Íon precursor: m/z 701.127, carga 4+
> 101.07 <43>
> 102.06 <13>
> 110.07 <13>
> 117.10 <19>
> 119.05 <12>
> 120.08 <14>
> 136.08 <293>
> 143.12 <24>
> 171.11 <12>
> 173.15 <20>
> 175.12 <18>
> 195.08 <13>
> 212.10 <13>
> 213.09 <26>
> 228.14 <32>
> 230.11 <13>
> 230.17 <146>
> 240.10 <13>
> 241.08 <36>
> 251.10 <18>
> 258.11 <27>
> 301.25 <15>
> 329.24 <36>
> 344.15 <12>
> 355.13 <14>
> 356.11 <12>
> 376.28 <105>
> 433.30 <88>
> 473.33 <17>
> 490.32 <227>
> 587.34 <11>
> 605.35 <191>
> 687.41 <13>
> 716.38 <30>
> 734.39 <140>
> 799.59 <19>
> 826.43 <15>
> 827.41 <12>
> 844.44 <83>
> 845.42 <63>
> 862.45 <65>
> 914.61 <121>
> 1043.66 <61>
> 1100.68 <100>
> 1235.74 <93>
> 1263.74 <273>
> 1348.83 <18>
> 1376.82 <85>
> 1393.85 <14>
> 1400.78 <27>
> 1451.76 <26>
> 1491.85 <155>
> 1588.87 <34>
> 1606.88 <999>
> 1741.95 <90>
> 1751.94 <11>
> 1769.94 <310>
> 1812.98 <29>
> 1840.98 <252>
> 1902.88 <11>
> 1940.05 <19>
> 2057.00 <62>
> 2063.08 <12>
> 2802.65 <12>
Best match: (tmt)-VLK(tmt)DEGYIDDYAVQEDGGK(tmt) (prob. 0.99)
PTMs: a TMT 6/10/11-plex tag on the N-terminus, a TMT 6/10/11-plex tag on K3 and a TMT 6/10/11-plex tag on K19; Elemental formula: C116[13C]12H200N25[15N]3O41; Calculated monoisotopic mass: 2800.4739 Da; Backbone bonds with an ion: 17 of 18; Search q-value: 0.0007; Source protein: Small ribosomal subunit protein uS8 (rpsH, Q0K633); Species: Cupriavidus necator; Precursor neutral mass: 2800.479 Da; Order taken from the database: L2-K3
Fragment annotation:
> 101.07 <43> "Imm-Q"
> 102.06 <13> "Imm-E"
> 110.07 <13> "n/a"
> 117.10 <19> "n/a"
> 119.05 <12> "n/a"
> 120.08 <14> "n/a"
> 136.08 <293> "Imm-Y"
> 143.12 <24> "AV-CO internal"
> 171.11 <12> "AV internal"
> 173.15 <20> "n/a"
> 175.12 <18> "n/a"
> 195.08 <13> "n/a"
> 212.10 <13> "n/a"
> 213.09 <26> "n/a"
> 228.14 <32> "VQ internal"
> 230.11 <13> "QE-CO internal"
> 230.17 <146> "intact tag"
> 240.10 <13> "QE-H2O internal"
> 241.08 <36> "n/a"
> 251.10 <18> "n/a"
> 258.11 <27> "QE internal"
> 301.25 <15> "a1"
> 329.24 <36> "b1"
> 344.15 <12> "IDD internal"
> 355.13 <14> "n/a"
> 356.11 <12> "n/a"
> 376.28 <105> "y1"
> 433.30 <88> "y2"
> 473.33 <17> "n/a"
> 490.32 <227> "y3"
> 587.34 <11> "y4-H2O"
> 605.35 <191> "y4"
> 687.41 <13> "n/a"
> 716.38 <30> "y5-H2O"
> 734.39 <140> "y5"
> 799.59 <19> "b3"
> 826.43 <15> "n/a"
> 827.41 <12> "n/a"
> 844.44 <83> "y6-H2O"
> 845.42 <63> "y6-NH3"
> 862.45 <65> "y6"
> 914.61 <121> "b4"
> 1043.66 <61> "b5"
> 1100.68 <100> "b6"
> 1235.74 <93> "a7"
> 1263.74 <273> "b7"
> 1348.83 <18> "a8"
> 1376.82 <85> "b8"
> 1393.85 <14> "n/a"
> 1400.78 <27> "n/a"
> 1451.76 <26> "n/a"
> 1491.85 <155> "b9"
> 1588.87 <34> "b10-H2O"
> 1606.88 <999> "b10"
> 1741.95 <90> "a11"
> 1751.94 <11> "b11-H2O"
> 1769.94 <310> "b11"
> 1812.98 <29> "a12"
> 1840.98 <252> "b12"
> 1902.88 <11> "n/a"
> 1940.05 <19> "b13"
> 2057.00 <62> "n/a"
> 2063.08 <12> "n/a"
> 2802.65 <12> "n/a"

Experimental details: Species: Cupriavidus necator H16. Experimental condition: strain: H16; material: cells. Proteolytic enzyme: trypsin. The peptides were measured on Q Exactive. The peak lists were processed by MaxQuant, which moves fragments of known charge to their 1+ m/z.